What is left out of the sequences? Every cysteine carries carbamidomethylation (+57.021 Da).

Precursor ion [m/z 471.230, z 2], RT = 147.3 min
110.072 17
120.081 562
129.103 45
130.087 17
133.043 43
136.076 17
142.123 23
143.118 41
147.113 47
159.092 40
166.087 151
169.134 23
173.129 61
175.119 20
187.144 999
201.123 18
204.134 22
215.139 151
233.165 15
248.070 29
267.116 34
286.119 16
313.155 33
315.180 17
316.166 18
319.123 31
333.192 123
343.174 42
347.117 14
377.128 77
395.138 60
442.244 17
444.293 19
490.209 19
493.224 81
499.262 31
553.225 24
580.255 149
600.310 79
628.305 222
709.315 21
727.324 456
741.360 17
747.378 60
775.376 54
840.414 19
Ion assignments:
y(1): 147.113
y(2): 333.192
y(3): 493.224
y(4): 580.255
y(5): 727.324
y(6): 840.414
b(2): 215.139
y(1)-H2O: 129.103
y(1)-NH3: 130.087
y(2)-H2O: 315.180
y(2)-NH3: 316.166
y(5)-H2O: 709.315
a(2): 187.144
internal-SC: 248.070
internal-CW-CO: 319.123
internal-CW: 347.117
internal-FSC-H2O: 377.128
internal-FSC: 395.138
imm. F: 120.081
imm. C(cam): 133.043
imm. W: 159.092
Best match: TLFSCWK
How sure: secure, 99%
Molecular formula: C44H64N10O11S
Calculated monoisotopic mass: 940.4477 Da
Intensity explained: 74%
Source protein: Centromere protein F (CENPF, P49454)
Taxon: Homo sapiens
Neutral mass: 940.445 Da

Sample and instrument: The sample material stems from Homo sapiens. Sample conditions: strain: HEK293T; material: cells; method: Q Exactive, data-dependent MS/MS. Digestion of the proteins employed trypsin. Fragmentation method: HCD.